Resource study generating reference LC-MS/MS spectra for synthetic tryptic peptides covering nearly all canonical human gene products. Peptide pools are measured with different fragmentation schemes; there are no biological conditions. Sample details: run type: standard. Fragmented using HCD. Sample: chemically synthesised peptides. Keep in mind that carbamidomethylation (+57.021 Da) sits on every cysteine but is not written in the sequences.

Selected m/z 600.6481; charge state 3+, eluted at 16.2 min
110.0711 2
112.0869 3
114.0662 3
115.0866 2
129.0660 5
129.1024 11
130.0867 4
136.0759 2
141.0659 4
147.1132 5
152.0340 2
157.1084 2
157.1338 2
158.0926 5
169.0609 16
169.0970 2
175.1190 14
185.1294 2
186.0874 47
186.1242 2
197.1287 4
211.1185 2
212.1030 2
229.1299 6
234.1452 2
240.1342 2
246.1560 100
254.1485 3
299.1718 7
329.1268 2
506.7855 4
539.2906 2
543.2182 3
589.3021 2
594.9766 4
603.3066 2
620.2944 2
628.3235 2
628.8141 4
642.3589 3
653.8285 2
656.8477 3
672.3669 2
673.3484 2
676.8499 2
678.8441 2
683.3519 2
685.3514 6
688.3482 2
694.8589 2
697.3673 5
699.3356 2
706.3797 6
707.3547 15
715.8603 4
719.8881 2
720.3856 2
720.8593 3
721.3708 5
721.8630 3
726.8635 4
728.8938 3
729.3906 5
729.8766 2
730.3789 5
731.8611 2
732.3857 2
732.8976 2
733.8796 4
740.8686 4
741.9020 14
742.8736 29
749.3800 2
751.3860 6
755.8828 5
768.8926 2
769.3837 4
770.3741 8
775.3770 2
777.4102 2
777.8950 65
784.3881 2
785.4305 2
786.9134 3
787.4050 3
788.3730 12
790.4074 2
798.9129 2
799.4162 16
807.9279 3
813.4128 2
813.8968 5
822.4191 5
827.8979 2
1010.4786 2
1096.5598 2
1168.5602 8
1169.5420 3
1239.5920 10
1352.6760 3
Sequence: GQIAGTTRARPACVDAR - 99%
Modifications: only the fixed ones; Formula: C72H126N28O24S; Precursor mass error: +0.2 ppm; Observed mass: 1798.922 Da
Interpreted peaks: 246.1560: y2, 777.8950: b15^2, 186.0874: b2, 742.8736: y14-17^2, 169.0609: b2-17, 799.4162: y15-17^2, 707.3547: y13-17^2, 175.1190: y1, 788.3730: y7, 299.1718: b3, 229.1299: y2-17, 751.3860: y14^2, 158.0926: a2, 129.0660: internal-AG, 506.7855: b10^2, 769.3837: b15-17^2, 594.9766: precursor-17^3, 112.0869: imm(R-17), 807.9279: y15^2, 768.8926: b15-18^2, 157.1084: y1-18, 720.3856: b14^2, 628.3235: y11-17^2, 678.8441: y12-17^2, 813.4128: b16^2, 329.1268: internal-PAC, 785.4305: b8, 169.0970: internal-PA, 185.1294: internal-IA, 157.1338: internal-IA-28